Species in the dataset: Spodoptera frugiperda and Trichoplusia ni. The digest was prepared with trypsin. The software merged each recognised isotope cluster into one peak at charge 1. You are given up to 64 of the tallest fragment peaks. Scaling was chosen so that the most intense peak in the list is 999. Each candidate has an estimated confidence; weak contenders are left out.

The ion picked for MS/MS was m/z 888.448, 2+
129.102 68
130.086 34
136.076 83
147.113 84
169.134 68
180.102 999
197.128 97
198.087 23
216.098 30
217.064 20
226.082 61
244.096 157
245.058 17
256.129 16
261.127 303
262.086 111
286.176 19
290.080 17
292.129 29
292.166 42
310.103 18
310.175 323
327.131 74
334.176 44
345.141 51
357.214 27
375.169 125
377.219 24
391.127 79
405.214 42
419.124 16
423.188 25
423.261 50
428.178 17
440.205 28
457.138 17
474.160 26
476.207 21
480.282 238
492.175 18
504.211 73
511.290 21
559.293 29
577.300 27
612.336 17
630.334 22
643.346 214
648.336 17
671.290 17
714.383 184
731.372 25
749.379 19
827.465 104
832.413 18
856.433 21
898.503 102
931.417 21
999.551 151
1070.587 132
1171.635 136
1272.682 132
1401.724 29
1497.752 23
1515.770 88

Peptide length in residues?
Number of residues: 16.

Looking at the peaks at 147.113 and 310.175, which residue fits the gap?
The two peaks differ by 163.062; this matches tyrosine (Y), residue mass 163.063.

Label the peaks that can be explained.
147.113 is y1 +K, 310.175 is y2 +Y, 423.261 is y3 +I, 480.282 is y4 +G, 643.346 is y5 +Y, 714.383 is y6 +A, 827.465 is y7 +L, 898.503 is y8 +A, 999.551 is y9 +T, 1070.587 is y10 +A, 1171.635 is y11 +T, 1272.682 is y12 +T, 1401.724 is y13 +E, 1515.770 is y14 +N, 261.127 is b2 +LM(+15.99), 375.169 is b3 +N, 504.211 is b4 +E, 129.102 is y1-H2O, 130.086 is y1-NH3, 292.166 is y2-H2O, 1497.752 is y14-H2O, 749.379 is y14-H2O++, 197.128 is b2-CH4SO, 931.417 is b9-H2O, 262.086 is internal M(+15.99)N, 286.176 is internal TAL, 292.129 is internal AYG, 327.131 is internal NET-H2O, 334.176 is internal YGI, 345.141 is internal NET, 357.214 is internal ATAL, 391.127 is internal M(+15.99)NE, 405.214 is internal LAYG, 492.175 is internal M(+15.99)NET, 136.076 is immonium Y

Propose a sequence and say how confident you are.
  LM(+15.99)NETTATALAYGIYK (confidence 99%)